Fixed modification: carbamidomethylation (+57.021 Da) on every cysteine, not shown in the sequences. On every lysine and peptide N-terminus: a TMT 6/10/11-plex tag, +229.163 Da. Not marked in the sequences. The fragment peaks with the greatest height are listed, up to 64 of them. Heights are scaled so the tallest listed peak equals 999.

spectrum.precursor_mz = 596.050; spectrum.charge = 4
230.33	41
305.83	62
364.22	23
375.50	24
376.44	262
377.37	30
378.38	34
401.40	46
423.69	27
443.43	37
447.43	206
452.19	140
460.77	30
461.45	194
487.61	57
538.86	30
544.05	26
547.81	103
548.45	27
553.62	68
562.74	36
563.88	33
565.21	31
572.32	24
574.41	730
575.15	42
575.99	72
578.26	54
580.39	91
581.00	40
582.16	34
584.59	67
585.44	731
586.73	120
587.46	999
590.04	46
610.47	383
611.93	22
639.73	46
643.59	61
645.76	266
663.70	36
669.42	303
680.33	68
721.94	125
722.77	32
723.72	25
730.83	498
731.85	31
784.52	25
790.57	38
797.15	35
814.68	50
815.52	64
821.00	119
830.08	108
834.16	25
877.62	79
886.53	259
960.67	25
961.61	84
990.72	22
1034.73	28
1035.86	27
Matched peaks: y1 376.44, y2 447.43, y3 610.47, y6^2+ 461.45, b10^2+ 730.83, b12^2+ 830.08, b10-H2O^2+ 721.94, b12-H2O^2+ 821.00, b5 or b13^2+ 886.53, y1 13C 377.37
Candidates:
- HNNCMAECLTPTIYAK, 99%
Elemental formula: C96[13C]8H167N25[15N]2O30S3 | Calculated monoisotopic mass: 2380.1743 Da | Bonds covered: 5 of 15 | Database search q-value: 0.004 | Protein match: Creatine kinase S-type, mitochondrial (Ckmt2, Q6P8J7) | Location: 60-75 | Species: Mus musculus

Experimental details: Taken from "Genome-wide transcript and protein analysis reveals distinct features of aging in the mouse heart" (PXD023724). organism=Mus musculus. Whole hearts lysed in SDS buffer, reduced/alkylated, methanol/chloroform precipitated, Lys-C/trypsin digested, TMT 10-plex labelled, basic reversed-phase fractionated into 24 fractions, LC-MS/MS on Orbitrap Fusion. Sample conditions: strain: Diversity Outbred; material: heart; mixed in run: 10 mice of ages 6, 12 and 18 months, both sexes. The peptides come from proteins digested with trypsin. Data were collected with CID fragmentation on Orbitrap Fusion. MS2 resolution: low (0.5 m/z tolerance).